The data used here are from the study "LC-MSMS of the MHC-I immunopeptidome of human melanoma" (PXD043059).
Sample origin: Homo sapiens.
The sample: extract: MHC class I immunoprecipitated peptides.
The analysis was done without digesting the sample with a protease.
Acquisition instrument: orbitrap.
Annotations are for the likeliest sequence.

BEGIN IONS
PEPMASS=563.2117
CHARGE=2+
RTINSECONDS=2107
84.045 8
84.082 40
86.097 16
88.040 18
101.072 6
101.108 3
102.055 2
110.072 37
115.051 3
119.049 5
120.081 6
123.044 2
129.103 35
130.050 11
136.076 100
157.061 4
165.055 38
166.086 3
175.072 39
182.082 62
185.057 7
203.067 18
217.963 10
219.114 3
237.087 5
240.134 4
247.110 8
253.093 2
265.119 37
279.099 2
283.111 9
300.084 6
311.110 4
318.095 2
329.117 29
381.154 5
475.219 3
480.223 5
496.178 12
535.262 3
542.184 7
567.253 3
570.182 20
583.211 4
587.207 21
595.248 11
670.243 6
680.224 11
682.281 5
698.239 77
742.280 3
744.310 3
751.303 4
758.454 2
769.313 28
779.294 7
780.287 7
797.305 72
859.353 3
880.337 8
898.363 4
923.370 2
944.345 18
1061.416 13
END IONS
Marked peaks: 182.08 = y1 +Y; 329.12 = y2 +M[+15.9949]; 923.37 = y7; 203.07 = b2 +DS; 318.10 = b3 +D; 570.18 = b5 +DH; 698.24 = b6 +Q; 797.31 = b7 +V; 944.35 = b8 +M[+15.9949]; 265.12 = y2-CH4SO; 311.11 = y2-H2O; 185.06 = b2-H2O; 300.08 = b3-H2O; 680.22 = b6-H2O; 779.29 = b7-H2O; 780.29 = b7-NH3; 88.04 = a1; 175.07 = a2; 542.18 = a5; 670.24 = a6; 769.31 = a7; 247.11 = internal-VM[+15.9949]; 253.09 = internal-DH; 381.15 = internal-DHQ; 480.22 = internal-DHQV; 496.18 = internal-DDHQ; 84.05 = immonium Q-NH3; 101.07 = immonium Q; 110.07 = immonium H; 136.08 = immonium Y
Peptide: DSDDHQVM[+15.9949]Y
Match probability: 99%
Other contenders: nothing close
Bonds covered: 6 of 8
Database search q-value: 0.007
From protein: Extracellular matrix organizing protein FRAS1 (FRAS1, Q86XX4)
Taxon: Homo sapiens
Residues the ladder does not order: D1-S2, D4-H5